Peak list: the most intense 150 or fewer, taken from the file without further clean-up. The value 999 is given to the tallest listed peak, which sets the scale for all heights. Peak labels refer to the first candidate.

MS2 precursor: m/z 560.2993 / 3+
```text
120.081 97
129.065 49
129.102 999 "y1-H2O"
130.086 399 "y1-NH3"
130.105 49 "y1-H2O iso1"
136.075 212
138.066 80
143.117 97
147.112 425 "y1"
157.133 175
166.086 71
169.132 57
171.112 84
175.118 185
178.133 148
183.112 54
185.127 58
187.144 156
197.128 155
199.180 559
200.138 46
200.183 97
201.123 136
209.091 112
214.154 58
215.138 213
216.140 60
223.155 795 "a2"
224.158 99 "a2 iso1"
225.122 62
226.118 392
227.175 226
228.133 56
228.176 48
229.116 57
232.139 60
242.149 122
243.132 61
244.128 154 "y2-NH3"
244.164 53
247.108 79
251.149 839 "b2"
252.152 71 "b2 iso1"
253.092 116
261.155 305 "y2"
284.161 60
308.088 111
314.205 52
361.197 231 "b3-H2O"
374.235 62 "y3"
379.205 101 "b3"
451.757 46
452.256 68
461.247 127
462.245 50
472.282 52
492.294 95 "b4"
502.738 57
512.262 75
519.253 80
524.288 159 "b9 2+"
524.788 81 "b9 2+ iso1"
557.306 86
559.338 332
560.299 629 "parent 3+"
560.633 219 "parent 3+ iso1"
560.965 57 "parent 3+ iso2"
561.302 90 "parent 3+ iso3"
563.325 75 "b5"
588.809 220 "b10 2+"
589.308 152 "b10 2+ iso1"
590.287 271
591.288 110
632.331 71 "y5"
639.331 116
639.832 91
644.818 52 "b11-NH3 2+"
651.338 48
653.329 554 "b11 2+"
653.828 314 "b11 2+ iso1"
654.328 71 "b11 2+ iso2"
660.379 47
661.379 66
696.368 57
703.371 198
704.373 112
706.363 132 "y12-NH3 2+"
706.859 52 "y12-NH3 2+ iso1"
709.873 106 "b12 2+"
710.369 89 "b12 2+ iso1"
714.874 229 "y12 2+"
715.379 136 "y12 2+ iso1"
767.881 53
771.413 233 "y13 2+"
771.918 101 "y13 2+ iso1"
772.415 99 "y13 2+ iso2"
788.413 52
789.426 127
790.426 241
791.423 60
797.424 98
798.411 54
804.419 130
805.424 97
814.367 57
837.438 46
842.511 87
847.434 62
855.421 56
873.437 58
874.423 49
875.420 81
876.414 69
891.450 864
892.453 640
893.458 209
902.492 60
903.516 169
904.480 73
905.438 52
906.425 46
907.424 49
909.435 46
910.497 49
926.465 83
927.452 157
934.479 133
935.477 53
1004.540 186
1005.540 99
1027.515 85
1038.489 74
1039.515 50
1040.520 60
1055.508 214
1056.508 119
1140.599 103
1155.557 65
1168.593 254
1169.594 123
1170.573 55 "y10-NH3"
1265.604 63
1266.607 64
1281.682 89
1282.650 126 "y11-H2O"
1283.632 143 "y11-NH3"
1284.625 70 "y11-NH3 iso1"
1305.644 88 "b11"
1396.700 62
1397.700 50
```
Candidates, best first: {"HLQLAVRNDEELNK": "very strong"}
Mods: none
Theoretical neutral mass: 1677.8798 Da
Error: -2.2 ppm
Order taken from the database: V6-D9

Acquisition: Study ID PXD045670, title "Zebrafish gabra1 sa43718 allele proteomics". The sample under study is from Danio rerio. Proteomics of whole brain homogenates from zebrafish larvae carrying the gabra1 sa43718 nonsense allele compared with wildtype siblings. Pools of nine brains per genotype with two biological replicates were analysed to find proteins with abnormal expression after loss of gabra1 function. Sample conditions: material: whole brain homogenate. The digestion used trypsin. The instrument in this experiment was Q Exactive.